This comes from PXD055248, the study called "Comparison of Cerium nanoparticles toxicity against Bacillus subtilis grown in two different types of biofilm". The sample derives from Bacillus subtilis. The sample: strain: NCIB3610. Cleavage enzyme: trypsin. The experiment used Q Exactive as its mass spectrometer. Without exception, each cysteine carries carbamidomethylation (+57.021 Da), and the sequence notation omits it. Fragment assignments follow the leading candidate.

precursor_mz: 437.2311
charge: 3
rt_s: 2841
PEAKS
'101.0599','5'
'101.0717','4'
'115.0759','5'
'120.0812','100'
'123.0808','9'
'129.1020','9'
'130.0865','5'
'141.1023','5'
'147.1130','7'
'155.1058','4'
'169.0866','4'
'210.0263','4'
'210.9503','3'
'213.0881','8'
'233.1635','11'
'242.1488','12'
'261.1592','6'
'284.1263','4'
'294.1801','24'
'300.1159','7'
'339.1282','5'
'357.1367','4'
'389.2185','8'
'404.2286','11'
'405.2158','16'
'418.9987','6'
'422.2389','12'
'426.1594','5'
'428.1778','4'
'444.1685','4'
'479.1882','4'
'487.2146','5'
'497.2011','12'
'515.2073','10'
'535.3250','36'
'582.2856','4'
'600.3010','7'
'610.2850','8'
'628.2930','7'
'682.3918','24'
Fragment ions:
  147.1130 y(1)
  294.1801 y(2)
  422.2389 y(3)
  535.3250 y(4)
  682.3918 y(5)
  284.1263 b(3)
  428.1778 b(5)
  515.2073 b(6)
  628.2930 b(7)
  129.1020 y(1)-H2O
  130.0865 y(1)-NH3
  404.2286 y(3)-H2O
  405.2158 y(3)-NH3
  497.2011 b(6)-H2O
  610.2850 b(7)-H2O
  141.1023 a(2)
  487.2146 a(6)
  600.3010 a(7)
  213.0881 int PD
  233.1635 int LF-CO
  242.1488 int LQ
  261.1592 int LF
  389.2185 int FLQ
  101.0717 imm Q
  120.0812 imm F
Top candidate: APDSGSLFLQFK
Match confidence: 0.99
Also possible: none found
Modified residues: none
Calculated monoisotopic mass: 1308.6714 Da
Error: +0.1 ppm
Matched intensity: 83%
Source protein: Bacillopeptidase F (bpr, P16397)
Organism: Bacillus subtilis
Order taken from the database: A1-D3, S4-G5